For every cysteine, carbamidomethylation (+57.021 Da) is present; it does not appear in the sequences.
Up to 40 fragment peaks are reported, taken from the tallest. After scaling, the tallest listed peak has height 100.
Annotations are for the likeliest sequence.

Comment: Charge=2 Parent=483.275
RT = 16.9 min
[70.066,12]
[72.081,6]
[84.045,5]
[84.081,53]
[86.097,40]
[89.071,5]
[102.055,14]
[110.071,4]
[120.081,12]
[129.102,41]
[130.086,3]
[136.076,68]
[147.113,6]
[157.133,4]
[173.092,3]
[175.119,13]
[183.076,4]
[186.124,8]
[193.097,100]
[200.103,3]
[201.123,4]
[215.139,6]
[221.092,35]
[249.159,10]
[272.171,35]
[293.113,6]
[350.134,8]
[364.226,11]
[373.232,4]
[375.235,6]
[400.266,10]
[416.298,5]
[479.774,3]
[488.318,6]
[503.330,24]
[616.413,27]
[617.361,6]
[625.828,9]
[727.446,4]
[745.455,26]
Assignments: y1+ +K at 147.113; y3+ +LR at 416.298; y4+ +S at 503.330; y5+ +L at 616.413; y6+ +E at 745.455; y6++ at 373.232; b2+ +GY at 221.092; b3+ +E at 350.134; y1-H2O+ at 129.102; y1-NH3+ at 130.086; y6-H2O+ at 727.446; y6-H2O++ at 364.226; a2+ at 193.097; int(LS) at 201.123; int(YE) at 293.113; imm. E-H2O at 84.045; imm. K-NH3 at 84.081; imm. L/I at 86.097; imm. E at 102.055; imm. Y at 136.076
Match: GYELSLRK 99%
Formula: C43H72N12O13; Explained intensity: 74%; Bond coverage: 5 of 7; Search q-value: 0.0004; Observed mass: 964.535 Da; Residues the ladder does not order: G1-Y2, L6-R7

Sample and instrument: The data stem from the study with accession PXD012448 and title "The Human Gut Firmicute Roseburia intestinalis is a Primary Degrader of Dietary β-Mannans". In terms of species, the sample is from Roseburia intestinalis L1-82. The enzyme used for digestion was trypsin. Instrument: Q Exactive, HCD.